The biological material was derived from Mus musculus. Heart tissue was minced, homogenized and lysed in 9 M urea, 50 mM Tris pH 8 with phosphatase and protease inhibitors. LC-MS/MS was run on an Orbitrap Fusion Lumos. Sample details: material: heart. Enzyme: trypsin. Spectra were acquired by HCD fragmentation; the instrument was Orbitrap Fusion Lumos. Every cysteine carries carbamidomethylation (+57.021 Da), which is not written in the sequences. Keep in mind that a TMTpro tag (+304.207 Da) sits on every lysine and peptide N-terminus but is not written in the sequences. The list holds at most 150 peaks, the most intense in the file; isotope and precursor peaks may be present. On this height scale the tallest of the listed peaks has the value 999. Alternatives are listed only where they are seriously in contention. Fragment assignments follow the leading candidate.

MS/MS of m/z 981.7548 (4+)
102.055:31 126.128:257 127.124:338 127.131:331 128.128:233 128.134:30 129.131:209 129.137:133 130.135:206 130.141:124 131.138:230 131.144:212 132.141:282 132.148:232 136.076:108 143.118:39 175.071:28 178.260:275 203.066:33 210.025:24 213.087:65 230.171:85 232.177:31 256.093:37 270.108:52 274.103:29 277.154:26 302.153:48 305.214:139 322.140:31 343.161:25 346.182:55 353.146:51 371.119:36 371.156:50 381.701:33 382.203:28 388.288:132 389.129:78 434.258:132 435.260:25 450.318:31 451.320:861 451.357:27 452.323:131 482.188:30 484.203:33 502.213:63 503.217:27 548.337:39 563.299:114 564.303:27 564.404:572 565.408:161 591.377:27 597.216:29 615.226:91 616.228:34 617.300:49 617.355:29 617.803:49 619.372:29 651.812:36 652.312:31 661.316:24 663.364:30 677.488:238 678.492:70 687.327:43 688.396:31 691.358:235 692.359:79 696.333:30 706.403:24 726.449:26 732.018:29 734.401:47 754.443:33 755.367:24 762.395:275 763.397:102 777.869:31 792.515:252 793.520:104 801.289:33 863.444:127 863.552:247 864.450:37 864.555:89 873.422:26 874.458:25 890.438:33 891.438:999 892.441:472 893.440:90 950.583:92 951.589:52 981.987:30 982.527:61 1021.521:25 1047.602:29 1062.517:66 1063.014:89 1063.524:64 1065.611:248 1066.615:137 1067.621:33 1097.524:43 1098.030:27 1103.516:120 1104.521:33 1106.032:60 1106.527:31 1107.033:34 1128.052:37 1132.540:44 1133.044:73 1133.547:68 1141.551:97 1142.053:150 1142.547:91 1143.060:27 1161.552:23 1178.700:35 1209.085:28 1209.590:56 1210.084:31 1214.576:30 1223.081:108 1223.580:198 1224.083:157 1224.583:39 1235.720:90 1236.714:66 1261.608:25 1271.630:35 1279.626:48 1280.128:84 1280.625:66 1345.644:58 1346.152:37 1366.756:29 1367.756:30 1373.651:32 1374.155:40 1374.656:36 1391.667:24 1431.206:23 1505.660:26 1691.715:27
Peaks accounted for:
b5 891.438
y1 451.320
y2 564.404
b5 M+1 892.441
reporter 127.124
reporter 127.131
reporter 132.141
b4 762.395
reporter 126.128
y4 792.515
y7 1065.611
y5 863.552
y3 677.488
b3 691.358
reporter 128.128
reporter 132.148
reporter 131.138
reporter 131.144
reporter 129.131
reporter 130.135
b17^2 M+1 1223.580
y2 M+1 565.408
b17^2 M+2 1224.083
b16^2 M+1 1142.053
intact tag 305.214
y7 M+1 1066.615
reporter 129.137
b1 434.258
y1 M+1 452.323
a5 863.444
reporter 130.141
b7 1103.516
b2 563.299
imm. Y 136.076
b17^2 1223.081
y4 M+1 793.520
b4 M+1 763.397
b16^2 1141.551
y6 950.583
PDGTED internal 615.226
b16^2 M+2 1142.547
b5 M+2 893.440
y9 1235.720
y5 M+1 864.555
b14^2 M+1 1063.014
b18^2 M+1 1280.128
b3 M+1 692.359
N(deam)SAD internal 389.129
b16-17^2 1133.044
y3 M+1 678.492
b16-17^2 M+1 1133.547
b18^2 M+2 1280.625
b14^2 1062.517
y9 M+1 1236.714
PD internal 213.087
b14^2 M+2 1063.524
b15^2 1106.032
y6 M+1 951.589
PDG internal 270.108
PDGT internal 371.156
b18^2 1279.626
LMG internal 302.153
a4 734.401
b16-18^2 1132.540
b15-17^2 1097.524
b20^2 M+1 1374.155
DK internal 548.337
b17^2 M+3 1224.583
DGT-18 internal 256.093
a5 M+1 864.450
b20^2 M+2 1374.656
y8 1178.700
b15^2 M+2 1107.033
PDGTED internal M+1 616.228
b7 M+1 1104.521
N(deam)S internal 203.066
KSAY internal 754.443
y7 M+2 1067.621
b20^2 1373.651
b15^2 M+1 1106.527
imm. E 102.055
SAY internal 322.140
reporter 128.134
b17-17^2 1214.576
a3 663.364
y10 M+1 1367.756
ADK internal 619.372
y7-18 1047.602
DGT internal 274.103
y10 1366.756
N(deam)S-28 internal 175.071
b2 M+1 564.303
KSA internal 591.377
b13 1691.715
b15-17^2 M+1 1098.030
b5-18 873.422
b11 1505.660
YL internal 277.154
b1 M+1 435.260
ADKS internal 706.403
Possible identities:
- EEQAEPDGTEDADKSAYLMGLN(deam)SADLLK | almost certain
Formula: C150[13C]21H274N34[15N]6O61S; Precursor error: +2.2 ppm; Matched intensity: 85%; Cleavages seen: 22 of 27; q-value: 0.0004; Source protein: Myosin-6 (Myh6, Q02566); Location: 371-398; Species: Mus musculus